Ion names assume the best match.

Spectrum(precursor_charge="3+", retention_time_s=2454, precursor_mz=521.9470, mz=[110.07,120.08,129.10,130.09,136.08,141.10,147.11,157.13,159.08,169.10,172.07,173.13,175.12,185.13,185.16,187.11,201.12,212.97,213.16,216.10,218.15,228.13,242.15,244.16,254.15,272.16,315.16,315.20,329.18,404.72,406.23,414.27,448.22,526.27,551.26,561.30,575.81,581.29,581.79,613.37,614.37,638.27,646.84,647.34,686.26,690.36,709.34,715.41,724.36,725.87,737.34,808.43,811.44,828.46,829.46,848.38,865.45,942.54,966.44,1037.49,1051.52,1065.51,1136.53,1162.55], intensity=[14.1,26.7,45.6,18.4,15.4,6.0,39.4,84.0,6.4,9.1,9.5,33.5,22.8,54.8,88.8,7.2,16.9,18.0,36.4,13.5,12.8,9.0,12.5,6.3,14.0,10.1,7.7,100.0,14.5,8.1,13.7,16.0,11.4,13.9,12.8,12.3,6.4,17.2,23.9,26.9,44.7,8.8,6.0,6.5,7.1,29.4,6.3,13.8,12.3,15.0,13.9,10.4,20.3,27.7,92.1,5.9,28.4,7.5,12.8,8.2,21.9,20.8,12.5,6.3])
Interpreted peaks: 147.11 (y1); 218.15 (y2); 315.20 (y3); 414.27 (y4); 808.43 (y7); 404.72 (y7 2+); 865.45 (y8); 1051.52 (y9); 526.27 (y9 2+); 646.84 (y11 2+); 690.36 (y12 2+); 725.87 (y13 2+); 185.13 (b2); 272.16 (b3); 129.10 (y1-H2O); 130.09 (y1-NH3); 201.12 (y2-NH3); 1162.55 (y10-NH3); 581.29 (y10-H2O 2+); 581.79 (y10-NH3 2+); 254.15 (b3-H2O); 157.13 (a2); 244.16 (a3); 141.10 (int PA-CO); 159.08 (int AS); 169.10 (int PA); 242.15 (int LQ); 329.18 (int SLQ); 110.07 (H immonium); 647.34 (y11 2+ iso1)
Suggested sequence: LASLQWGHQEVPAK
Probability: 99%
Molecular formula: C71H110N20O20
Bond coverage: 10 of 13
Measured neutral mass: 1562.819 Da
Cleavage: one end was not made by the enzyme
Order taken from the database: L4-Q5, H8-E10

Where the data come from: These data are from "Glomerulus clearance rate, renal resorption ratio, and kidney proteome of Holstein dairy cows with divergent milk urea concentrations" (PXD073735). The sample was taken from Bos taurus. Sample details: strain: German Holstein; material: kidney cortex and medulla; medium: total mixed ration, 15% crude protein. The enzyme used for digestion was trypsin. Source instrument: Q Exactive HF.